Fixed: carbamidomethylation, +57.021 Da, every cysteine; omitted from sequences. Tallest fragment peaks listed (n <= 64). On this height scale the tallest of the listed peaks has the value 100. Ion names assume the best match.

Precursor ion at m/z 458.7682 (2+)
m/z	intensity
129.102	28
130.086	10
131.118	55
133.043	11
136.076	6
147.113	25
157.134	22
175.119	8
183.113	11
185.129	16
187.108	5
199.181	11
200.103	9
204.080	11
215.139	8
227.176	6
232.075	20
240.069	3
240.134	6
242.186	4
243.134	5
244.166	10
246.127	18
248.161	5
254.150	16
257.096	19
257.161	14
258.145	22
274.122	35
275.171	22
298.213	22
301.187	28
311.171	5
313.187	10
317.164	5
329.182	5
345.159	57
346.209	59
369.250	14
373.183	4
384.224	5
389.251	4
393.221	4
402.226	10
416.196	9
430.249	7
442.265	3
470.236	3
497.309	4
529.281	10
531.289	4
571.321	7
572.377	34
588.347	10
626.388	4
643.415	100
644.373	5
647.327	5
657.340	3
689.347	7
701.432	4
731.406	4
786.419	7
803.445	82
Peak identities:
129.102 y1-H2O
130.086 y1-NH3
133.043 immonium C(cam)
147.113 y1
157.134 int AI-CO
185.129 int AI
199.181 int II-CO
200.103 int AQ
204.080 int CA-CO
227.176 int II
232.075 int CA
246.127 a2
257.161 y2-H2O
258.145 y2-NH3
274.122 b2
275.171 y2
298.213 int AII
313.187 int IAQ
317.164 a3
329.182 y3-NH3
345.159 b3
346.209 y3
369.250 int AIIA
402.226 y7²⁺
442.265 y4-NH3
572.377 y5
626.388 y6-NH3
643.415 y6
786.419 y7-NH3
803.445 y7
ID: ICAIIAQK
Probability: 0.99
Modifications: only the fixed ones
Chemical formula: C40H73N11O11S
Monoisotopic mass: 915.5212 Da
Intensity explained: 70%
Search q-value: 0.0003
Order taken from the database: none

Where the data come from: Organisms in this study: Sulfurospirillum multivorans and Sulfurospirillum cavolei NBRC 109482. enzyme=trypsin. Mass spectrometer: Orbitrap Fusion. Fragmentation method: HCD.